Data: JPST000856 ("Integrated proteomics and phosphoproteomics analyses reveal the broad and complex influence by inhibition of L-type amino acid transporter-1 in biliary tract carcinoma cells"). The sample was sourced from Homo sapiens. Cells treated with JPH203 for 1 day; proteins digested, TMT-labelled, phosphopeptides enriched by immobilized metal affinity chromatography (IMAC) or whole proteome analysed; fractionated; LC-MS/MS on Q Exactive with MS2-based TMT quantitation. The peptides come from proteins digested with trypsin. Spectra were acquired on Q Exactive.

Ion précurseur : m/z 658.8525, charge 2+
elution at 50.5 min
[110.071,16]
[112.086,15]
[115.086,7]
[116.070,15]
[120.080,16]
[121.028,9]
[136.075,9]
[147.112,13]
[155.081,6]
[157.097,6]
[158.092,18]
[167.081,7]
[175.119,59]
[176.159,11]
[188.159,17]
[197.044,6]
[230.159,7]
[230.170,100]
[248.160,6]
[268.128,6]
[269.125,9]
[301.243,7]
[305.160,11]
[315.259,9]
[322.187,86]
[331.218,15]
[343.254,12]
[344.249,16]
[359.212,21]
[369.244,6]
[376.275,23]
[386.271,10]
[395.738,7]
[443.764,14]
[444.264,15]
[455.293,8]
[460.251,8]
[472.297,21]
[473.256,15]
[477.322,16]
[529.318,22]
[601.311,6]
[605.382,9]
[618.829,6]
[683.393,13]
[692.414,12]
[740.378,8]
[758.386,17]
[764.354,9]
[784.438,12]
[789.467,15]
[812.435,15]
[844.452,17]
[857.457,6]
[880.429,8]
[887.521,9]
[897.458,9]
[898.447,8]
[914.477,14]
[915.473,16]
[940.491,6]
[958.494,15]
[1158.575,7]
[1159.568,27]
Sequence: (tmt)-ENPSTVGVER
How sure: confident, 99%
Formula: C52[13C]4H94N15[15N]O20 | Monoisotopic mass: 1315.6935 Da | Bond coverage: 6 of 9 | From protein: Exonuclease 1 (EXO1, Q9UQ84) | Taxon: Homo sapiens | Observed mass: 1315.690 Da | Residues the ladder does not order: P3-T5, V8-E9
Explained peaks:
tag ion	230.170
y1	175.119
b1	359.212
y1-NH3	158.092
b5	758.386
y8	844.452
b7 M+1	915.473
y9	958.494
immonium R-NH3	112.086
a1	331.218
b2	473.256
b7	914.477
b7-NH3	897.458
y4	460.251
b5-H2O	740.378
y9-H2O	940.491
b6	857.457